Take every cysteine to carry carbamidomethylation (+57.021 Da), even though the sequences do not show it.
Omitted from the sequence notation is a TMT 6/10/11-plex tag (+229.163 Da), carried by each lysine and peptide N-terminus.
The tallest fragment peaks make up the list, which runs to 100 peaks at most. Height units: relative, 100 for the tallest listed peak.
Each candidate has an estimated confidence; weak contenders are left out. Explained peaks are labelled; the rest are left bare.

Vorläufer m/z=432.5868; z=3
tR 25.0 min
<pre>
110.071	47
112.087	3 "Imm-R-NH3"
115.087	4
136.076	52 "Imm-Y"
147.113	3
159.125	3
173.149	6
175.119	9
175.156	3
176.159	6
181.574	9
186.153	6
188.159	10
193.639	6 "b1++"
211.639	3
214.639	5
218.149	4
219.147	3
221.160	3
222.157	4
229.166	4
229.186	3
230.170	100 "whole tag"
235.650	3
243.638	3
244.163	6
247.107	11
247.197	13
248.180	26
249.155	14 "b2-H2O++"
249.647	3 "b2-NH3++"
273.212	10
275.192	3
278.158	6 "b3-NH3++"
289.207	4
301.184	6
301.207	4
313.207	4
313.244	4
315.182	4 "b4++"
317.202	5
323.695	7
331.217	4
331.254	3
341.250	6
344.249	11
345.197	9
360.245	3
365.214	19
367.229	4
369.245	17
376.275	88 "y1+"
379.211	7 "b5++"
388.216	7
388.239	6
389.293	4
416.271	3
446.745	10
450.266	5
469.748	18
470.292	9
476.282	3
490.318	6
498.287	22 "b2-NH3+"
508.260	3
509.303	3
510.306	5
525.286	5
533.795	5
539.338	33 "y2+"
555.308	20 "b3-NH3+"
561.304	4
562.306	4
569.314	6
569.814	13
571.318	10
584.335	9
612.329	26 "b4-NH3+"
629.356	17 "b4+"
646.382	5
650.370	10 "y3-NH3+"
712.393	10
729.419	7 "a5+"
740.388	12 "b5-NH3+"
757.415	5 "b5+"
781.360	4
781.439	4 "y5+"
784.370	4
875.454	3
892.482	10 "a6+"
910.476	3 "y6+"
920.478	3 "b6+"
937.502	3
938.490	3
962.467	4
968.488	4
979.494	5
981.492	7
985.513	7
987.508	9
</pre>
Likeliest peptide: REGGQYK
Conf.: very high
Other candidates: n/a
PTMs: only the fixed ones
Chemical formula: C51[13C]8H96N14[15N]2O16
Calculated mass: 1294.7399 Da
Share of listed intensity explained: 46%
Backbone bonds with an ion: 5 of 6
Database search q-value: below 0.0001
Source protein: Ryanodine receptor 2 (Ryr2, E9Q401)
Residues: 4385-4391
Species: Mus musculus
Observed mass: 1294.739 Da

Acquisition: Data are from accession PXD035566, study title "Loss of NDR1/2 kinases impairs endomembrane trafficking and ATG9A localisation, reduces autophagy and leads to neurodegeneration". Sample: Mus musculus. The study asks how loss of the kinases NDR1 and NDR2 in neurons affects brain proteostasis, endocytosis and autophagy. Hippocampi from five neuron-specific Ndr1/2 double knockout mice and five control littermates at postnatal day 20 were TMT 10-plex labelled and analysed for total proteome and phosphoproteome. Only two runs are deposited: one high-pH fraction of the total proteome acquired with two fragmentation methods. Peptides were generated by digestion with trypsin. Tandem mass spectra were obtained on Orbitrap Eclipse by means of HCD fragmentation.